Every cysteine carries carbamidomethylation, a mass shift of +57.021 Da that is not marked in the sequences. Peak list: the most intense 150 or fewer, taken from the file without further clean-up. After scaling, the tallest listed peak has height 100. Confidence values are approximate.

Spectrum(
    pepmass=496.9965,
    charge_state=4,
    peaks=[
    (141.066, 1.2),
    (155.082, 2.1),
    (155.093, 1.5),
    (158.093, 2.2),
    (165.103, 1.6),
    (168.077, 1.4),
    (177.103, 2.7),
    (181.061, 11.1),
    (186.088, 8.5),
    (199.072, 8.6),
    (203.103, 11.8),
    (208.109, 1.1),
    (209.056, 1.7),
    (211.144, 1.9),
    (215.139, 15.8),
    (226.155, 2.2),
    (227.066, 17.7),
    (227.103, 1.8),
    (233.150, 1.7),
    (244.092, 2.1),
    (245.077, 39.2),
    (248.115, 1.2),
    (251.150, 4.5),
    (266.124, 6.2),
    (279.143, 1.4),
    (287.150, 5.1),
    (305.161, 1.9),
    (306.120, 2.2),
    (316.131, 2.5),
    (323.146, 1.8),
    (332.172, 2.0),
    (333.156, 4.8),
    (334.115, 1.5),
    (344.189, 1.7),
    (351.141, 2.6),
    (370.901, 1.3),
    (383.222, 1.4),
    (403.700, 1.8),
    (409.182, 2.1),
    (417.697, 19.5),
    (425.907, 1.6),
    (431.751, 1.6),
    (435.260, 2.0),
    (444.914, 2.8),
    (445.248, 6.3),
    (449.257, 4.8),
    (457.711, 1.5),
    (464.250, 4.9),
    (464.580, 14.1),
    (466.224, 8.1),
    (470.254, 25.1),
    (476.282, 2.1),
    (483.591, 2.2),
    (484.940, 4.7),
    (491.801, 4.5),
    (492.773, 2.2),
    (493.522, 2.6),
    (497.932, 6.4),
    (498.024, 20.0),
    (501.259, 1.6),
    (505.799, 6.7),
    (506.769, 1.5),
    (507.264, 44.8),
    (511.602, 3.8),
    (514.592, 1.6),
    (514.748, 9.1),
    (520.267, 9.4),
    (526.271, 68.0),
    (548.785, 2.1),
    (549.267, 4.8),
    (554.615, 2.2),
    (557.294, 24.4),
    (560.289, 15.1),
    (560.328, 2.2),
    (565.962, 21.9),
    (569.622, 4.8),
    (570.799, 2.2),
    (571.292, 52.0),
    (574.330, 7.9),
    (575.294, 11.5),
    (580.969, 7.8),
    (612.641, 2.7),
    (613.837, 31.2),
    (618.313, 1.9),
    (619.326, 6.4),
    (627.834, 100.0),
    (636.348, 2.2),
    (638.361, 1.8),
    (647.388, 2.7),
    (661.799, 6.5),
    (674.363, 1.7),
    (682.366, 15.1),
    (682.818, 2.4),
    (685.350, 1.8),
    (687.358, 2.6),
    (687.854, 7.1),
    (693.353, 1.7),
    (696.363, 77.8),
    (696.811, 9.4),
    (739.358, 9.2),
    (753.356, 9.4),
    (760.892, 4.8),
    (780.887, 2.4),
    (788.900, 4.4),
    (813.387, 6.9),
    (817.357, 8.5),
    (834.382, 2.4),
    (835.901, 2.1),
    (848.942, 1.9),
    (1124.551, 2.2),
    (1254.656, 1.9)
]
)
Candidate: EDRRYNPPIIHQGFQD - 0.99
Mods: none; Mass error: +0.9 ppm; Explained intensity: 57%; Source protein: C-C motif chemokine 6 (Ccl6, P27784); Position in protein: 30-45; Organism: Mus musculus; Order not fixed by the main ion series: E1-D2, Y5-N6, Q15-D16
Fragment assignments:
627.834  b(10)^2+
696.363  b(11)^2+
526.271  b(13)^3+
571.292  b(9)^2+
507.264  b(12)^3+
245.077  b(2)
417.697  b(6)^2+
227.066  b(2)-H2O
464.580  b(11)^3+
575.294  b(14)^3+
514.748  b(8)^2+
817.357  b(6)-NH3
186.088  int(QG)
466.224  b(7)^2+
580.969  y(14)^3+
687.854  b(11)-NH3^2+
619.326  b(10)-NH3^2+
266.124  int(HQ)
333.156  int(QGF)
251.150  int(IH)
788.900  b(13)^2+
687.358  b(11)-H2O^2+
834.382  b(6)
158.093  int(QG-CO)
1124.551  b(9)-NH3
244.092  y(2)-H2O
409.182  b(6)-NH3^2+
1254.656  b(10)
211.144  int(PI)
323.146  int(HQG)
457.711  b(7)-NH3^2+
279.143  b(4)^2+

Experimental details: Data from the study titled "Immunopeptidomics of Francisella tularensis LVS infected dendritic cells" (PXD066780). Protease treatment was omitted before the peptides were measured. Spectra from Q Exactive.